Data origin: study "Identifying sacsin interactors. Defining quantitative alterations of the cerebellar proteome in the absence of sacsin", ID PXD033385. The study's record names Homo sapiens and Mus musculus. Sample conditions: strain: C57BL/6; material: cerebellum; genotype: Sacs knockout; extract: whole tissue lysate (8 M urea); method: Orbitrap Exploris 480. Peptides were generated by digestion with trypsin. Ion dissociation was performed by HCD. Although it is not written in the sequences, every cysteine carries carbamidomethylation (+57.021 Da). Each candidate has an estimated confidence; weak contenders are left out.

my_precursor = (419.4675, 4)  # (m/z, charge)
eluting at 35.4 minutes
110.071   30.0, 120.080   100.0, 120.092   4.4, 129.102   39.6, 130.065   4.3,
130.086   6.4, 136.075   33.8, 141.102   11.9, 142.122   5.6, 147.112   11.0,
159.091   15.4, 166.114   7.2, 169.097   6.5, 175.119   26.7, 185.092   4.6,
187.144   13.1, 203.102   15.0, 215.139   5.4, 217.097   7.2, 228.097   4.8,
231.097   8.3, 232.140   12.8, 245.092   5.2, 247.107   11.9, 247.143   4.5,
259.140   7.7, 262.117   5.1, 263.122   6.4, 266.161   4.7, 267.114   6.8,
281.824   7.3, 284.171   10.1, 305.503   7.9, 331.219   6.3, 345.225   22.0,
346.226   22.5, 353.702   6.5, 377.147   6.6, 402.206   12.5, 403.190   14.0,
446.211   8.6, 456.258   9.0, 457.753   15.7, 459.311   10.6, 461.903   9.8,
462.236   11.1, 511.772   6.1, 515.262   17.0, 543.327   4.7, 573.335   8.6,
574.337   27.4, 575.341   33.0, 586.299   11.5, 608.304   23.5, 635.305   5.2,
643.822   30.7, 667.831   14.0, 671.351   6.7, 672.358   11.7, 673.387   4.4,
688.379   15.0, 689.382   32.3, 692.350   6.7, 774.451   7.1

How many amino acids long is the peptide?
Its length is 13 residues.

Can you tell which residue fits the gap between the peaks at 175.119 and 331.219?
The match is arginine (R): gap 156.100, residue mass 156.101.

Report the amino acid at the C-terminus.
R (arginine).

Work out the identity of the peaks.
y1 +R at 175.119 | y2 +R at 331.219 | y2++ at 166.114 | y5++ +FID at 353.702 | y6+++ +H at 281.824 | y7++ +A at 457.753 | y7+++ at 305.503 | y8++ +D at 515.262 | y9++ +W at 608.304 | y10++ +A at 643.822 | y11++ +P at 692.350 | y11+++ at 461.903 | y10-NH3++ at 635.305 | PA-CO internal at 141.102 | PA internal at 169.097 | imm(H) at 110.071 | imm(F) at 120.080 | imm(Y) at 136.075 | imm(W) at 159.091 | y11+++ isotope at 462.236

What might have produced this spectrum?
1) KYPAWDAHFIDRR [secure, 99%]